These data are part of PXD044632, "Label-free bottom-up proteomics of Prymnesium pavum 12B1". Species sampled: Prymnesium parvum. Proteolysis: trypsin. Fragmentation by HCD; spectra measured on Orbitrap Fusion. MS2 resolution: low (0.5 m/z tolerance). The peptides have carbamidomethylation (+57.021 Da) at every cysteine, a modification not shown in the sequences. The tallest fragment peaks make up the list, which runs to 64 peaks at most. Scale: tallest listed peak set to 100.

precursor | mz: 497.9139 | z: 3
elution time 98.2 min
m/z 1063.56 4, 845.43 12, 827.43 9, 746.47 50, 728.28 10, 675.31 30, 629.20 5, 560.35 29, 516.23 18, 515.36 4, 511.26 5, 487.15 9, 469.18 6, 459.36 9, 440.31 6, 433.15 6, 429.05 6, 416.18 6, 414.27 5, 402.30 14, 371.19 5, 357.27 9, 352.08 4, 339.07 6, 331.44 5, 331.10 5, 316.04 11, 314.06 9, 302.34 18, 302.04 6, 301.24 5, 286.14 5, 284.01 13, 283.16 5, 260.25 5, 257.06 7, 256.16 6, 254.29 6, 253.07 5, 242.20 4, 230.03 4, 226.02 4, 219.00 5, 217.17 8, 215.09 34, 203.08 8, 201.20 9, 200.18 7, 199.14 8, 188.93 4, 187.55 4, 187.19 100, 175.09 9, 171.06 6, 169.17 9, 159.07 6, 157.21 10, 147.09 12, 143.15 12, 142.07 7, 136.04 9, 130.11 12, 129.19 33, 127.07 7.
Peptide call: DVVDSMVADTGAALK
Probability: 99%
Modified residues: none
Elemental formula: C62H106N16O24S
Mass error: -5.9 ppm
Cleavages seen: 11 of 14
Source protein: glycerol kinase (AB1Y20_011420, A0AB34IQ28)
Position in protein: 422-436
Protein's organism: Prymnesium parvum
Observed mass: 1490.720 Da
Stretches of unproven order: D1-V2, V3-D4
Peak labels: y1-H2O = 129.19; y1 = 147.09; a2 = 187.19; b2 = 215.09; y2-H2O = 242.20; y2 = 260.25; a3 = 286.14; y4 = 402.30; y9-H2O²⁺ = 414.27; b4 = 429.05; y5 = 459.36; b5 = 516.23; y6 = 560.35; b6-H2O = 629.20; y7 = 675.31; b7-H2O = 728.28; y8 = 746.47; y9-H2O = 827.43; y9 = 845.43; y11 = 1063.56